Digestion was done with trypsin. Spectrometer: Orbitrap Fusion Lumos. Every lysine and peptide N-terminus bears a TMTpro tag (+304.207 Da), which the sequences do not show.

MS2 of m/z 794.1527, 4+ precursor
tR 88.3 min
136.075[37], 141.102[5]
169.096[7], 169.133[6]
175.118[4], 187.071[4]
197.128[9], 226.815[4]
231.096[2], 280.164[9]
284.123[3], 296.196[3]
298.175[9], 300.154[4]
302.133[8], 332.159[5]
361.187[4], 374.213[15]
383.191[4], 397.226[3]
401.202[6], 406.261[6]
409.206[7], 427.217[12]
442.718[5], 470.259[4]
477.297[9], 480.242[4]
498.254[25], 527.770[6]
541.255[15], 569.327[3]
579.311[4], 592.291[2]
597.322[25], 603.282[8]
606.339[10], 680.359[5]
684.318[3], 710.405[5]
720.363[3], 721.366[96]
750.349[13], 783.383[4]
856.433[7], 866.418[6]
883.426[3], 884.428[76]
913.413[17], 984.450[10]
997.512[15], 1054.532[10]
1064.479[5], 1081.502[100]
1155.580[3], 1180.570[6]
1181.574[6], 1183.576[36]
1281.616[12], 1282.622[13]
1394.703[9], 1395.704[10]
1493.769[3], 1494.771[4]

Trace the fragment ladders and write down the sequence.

The precursor at m/z 794.1527 with charge 4+ has a neutral mass of 3172.582 Da.

In the y series, reading runs from the C-terminus and begins at water plus a proton (19.018):
y1 175.118: +156.100 = R
y3 374.213: +199.095 = possibly A + Q (order not shown)
y5 603.282: +229.069 = possibly D + N (order not shown)
y6 750.349: +147.067 = F
y7 913.413: +163.064 = Y
y8 984.450: +71.037 = A
y9 1081.502: +97.052 = P
y10 1180.570: +99.068 = V
y11 1281.616: +101.046 = T
y12 1394.703: +113.087 = L/I
y13 1493.769: +99.066 = V
Subtracting the last y ion from MH+: 1679.82 = unidentified residues

b ladder from the N-terminus, baseline proton = 1.007:
b1 406.261: +405.254 = T with the terminal +304.21
b2 477.297: +71.036 = A
b3 606.339: +129.042 = E
b4 721.366: +115.027 = D
b5 884.428: +163.062 = Y
b6 997.512: +113.084 = L/I
b7 1054.532: +57.020 = G
b8 1183.576: +129.044 = E

From b 1183.576, y 1493.769 and the neutral mass: 497.25 = unidentified residues

Partial sequence: TAEDYLGE{497.25}VLTVPAYF{229.069}{199.095}R. Leu and Ile weigh the same, so both are written L.

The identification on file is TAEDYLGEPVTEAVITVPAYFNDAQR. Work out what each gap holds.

The gap of 497.25 is PVTEA, calculated 497.249.
The gap of 229.069 is ND, calculated 229.070.
The gap of 199.095 is AQ, calculated 199.096.
Peptide mass: 3172.589 Da (calculated).

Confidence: confident, 99%
Interpreted peaks: imm(Y) (136.075) | PA-CO internal (141.102) | PA internal (169.096) | PV-CO internal (169.133) | y1 (175.118) | GE internal (187.071) | PV internal (197.128) | TE internal (231.096) | PVT-H2O internal (280.164) | GEP internal (284.123) | PVT internal (298.175) | LGE internal (300.154) | TEA internal (302.133) | PAY internal (332.159) | y3 (374.213) | GEPV internal (383.191) | VTEA internal (401.202) | b1 (406.261) | EPVT internal (427.217) | b2 (477.297) | PVTEA internal (498.254) | y9^2 (541.255) | PVTEAV internal (597.322) | y5 (603.282) | b3 (606.339) | b4 (721.366) | y6 (750.349) | a5 (856.433) | b5-H2O (866.418) | b5 (884.428) | y7 (913.413) | y8 (984.450) | b6 (997.512) | b7 (1054.532) | y9-NH3 (1064.479) | y9 (1081.502) | a8 (1155.580) | y10 (1180.570) | y10 M+1 (1181.574) | b8 (1183.576) | y11 (1281.616) | y11 M+1 (1282.622) | y12 (1394.703) | y12 M+1 (1395.704) | y13 (1493.769) | y13 M+1 (1494.771)